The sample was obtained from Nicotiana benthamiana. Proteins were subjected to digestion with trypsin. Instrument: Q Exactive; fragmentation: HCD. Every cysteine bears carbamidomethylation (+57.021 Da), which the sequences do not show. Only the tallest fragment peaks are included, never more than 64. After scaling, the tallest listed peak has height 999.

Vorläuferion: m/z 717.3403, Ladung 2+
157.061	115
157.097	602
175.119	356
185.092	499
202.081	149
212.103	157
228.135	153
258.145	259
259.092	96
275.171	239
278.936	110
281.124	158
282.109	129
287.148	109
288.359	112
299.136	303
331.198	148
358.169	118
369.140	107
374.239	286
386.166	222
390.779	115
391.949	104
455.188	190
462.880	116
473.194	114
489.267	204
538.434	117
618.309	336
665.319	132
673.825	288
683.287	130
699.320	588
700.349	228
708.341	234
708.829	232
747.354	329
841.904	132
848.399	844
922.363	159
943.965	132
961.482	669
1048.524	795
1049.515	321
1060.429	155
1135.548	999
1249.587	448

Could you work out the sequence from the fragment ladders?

For precursor m/z 717.3403 and charge 2+: neutral mass 1432.666 Da.

The y-ion series, read from the C-terminus, with a start of 19.018 (water plus a proton):
y2 275.171: +256.153 = a gap that fits K + Q (order open)
y3 374.239: +99.068 = V
y4 489.267: +115.028 = D
y5 618.309: +129.042 = E
y6 747.354: +129.045 = E
y7 848.399: +101.045 = T
y8 961.482: +113.083 = L/I
y9 1048.524: +87.042 = S
y10 1135.548: +87.024 = S
y11 1249.587: +114.039 = N
Remaining mass between the last y ion and MH+: 184.09 = a gap that fits P + S (order open)

The b series is read from the N-terminus and starts from a proton (1.007):
b2 185.092: +184.085 = a gap that fits P + S (order open)
b3 299.136: +114.044 = N
b4 386.166: +87.030 = S
b5 473.194: +87.028 = S

These singly charged ions give only part of the sequence: <gap 184.085>NSSLTEEDV<gap 256.153>. Leu and Ile weigh the same, so both are written L.

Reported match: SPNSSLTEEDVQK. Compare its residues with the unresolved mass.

Gap 184.085 -> SP (184.085)
Gap 256.153 -> QK (256.154)
The peptide's calculated mass is 1432.668 Da.

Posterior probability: 0.99
Ion assignments: 157.097 is a(2); 185.092 is b(2); 202.081 is internal-NS; 212.103 is internal-PN; 228.135 is internal-VQ; 258.145 is y(2)-NH3; 259.092 is internal-EE; 275.171 is y(2); 281.124 is b(3)-H2O; 282.109 is b(3)-NH3; 299.136 is b(3); 358.169 is a(4); 369.140 is b(4)-NH3; 374.239 is y(3); 386.166 is b(4); 455.188 is b(5)-H2O; 473.194 is b(5); 489.267 is y(4); 618.309 is y(5); 673.825 is y(12) 2+; 708.341 is parent-H2O 2+; 708.829 is parent-NH3 2+; 747.354 is y(6); 848.399 is y(7); 961.482 is y(8); 1048.524 is y(9); 1135.548 is y(10); 1249.587 is y(11)